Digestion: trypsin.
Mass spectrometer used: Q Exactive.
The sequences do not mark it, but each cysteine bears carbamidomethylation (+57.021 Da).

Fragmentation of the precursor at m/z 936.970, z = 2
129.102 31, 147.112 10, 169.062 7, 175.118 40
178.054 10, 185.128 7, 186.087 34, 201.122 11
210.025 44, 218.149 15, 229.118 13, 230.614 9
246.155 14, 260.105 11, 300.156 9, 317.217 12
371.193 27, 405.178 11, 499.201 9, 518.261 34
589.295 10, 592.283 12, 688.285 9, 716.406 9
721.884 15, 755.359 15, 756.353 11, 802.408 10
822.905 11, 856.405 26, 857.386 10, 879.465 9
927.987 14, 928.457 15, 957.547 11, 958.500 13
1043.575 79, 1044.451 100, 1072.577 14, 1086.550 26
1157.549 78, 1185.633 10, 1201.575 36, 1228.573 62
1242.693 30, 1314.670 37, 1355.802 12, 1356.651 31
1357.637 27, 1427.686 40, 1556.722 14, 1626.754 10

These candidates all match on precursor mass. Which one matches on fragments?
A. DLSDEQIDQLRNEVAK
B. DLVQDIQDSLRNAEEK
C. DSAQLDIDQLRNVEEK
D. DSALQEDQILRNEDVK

DLSDEQIDQLRNEVAK (A).

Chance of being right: 0.99
Ion assignments: 129.102 = y1-H2O; 147.112 = y1; 201.122 = a2; 218.149 = y2; 229.118 = b2; 317.217 = y3; 688.285 = b6; 716.406 = y6; 721.884 = y12++; 822.905 = y14++; 879.465 = y15++; 928.457 = precursor-NH3++; 957.547 = y8; 1044.451 = b9; 1072.577 = y9; 1157.549 = b10; 1427.686 = b12; 1556.722 = b13
Another precursor seems to contribute: AIDAFLAKPDAETLKAAK (2+, m/z 937.03): 185.128 = b2; 300.156 = b3; 371.193 = b4; 518.261 = b5; 1043.575 = y10